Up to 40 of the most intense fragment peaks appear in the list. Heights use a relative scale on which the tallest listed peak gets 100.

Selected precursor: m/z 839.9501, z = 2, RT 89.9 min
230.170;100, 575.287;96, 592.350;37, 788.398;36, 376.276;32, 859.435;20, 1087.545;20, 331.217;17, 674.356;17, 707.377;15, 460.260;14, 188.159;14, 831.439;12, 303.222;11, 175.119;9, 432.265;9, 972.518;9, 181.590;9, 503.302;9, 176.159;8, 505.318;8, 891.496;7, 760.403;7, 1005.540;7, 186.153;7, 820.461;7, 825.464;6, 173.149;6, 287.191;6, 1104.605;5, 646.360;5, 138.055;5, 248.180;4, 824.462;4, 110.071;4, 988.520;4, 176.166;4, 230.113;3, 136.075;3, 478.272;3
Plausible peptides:
#1 [TMT6plex]-TEDVNALDSEK[TMT6plex] | 0.99
Mods: a TMT 6/10/11-plex tag on the N-terminus and a TMT 6/10/11-plex tag on K11
Elemental formula: C65[13C]8H121N15[15N]2O27
Calculated monoisotopic mass: 1677.8827 Da
Measured neutral mass: 1677.886 Da
Peaks accounted for: intact tag at 230.170, a1 at 303.222, b1 at 331.217, y1 at 376.276, a2 at 432.265, b2 at 460.260, y2 at 505.318, b3 at 575.287, y3 at 592.350, a4 at 646.360, b4 at 674.356, y4 at 707.377, a5 at 760.403, b5 at 788.398, y5 at 820.461, prec-NH3²⁺ at 831.439, b6 at 859.435, y6 at 891.496, b7 at 972.518, y7-NH3 at 988.520, y7 at 1005.540, b8 at 1087.545, y8 at 1104.605

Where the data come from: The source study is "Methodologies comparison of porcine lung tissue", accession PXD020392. Organism of origin: Sus scrofa domesticus. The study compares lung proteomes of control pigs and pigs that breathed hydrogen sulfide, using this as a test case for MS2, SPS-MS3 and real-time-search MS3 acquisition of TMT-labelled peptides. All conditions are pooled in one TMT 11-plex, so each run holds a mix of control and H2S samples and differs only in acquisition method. The sample: material: lung tissue; tmt mix: control and hydrogen sulfide inhalation lung samples; fraction: fraction 4. Protease for the digest: trypsin. Data were collected with HCD fragmentation on Orbitrap Fusion Lumos.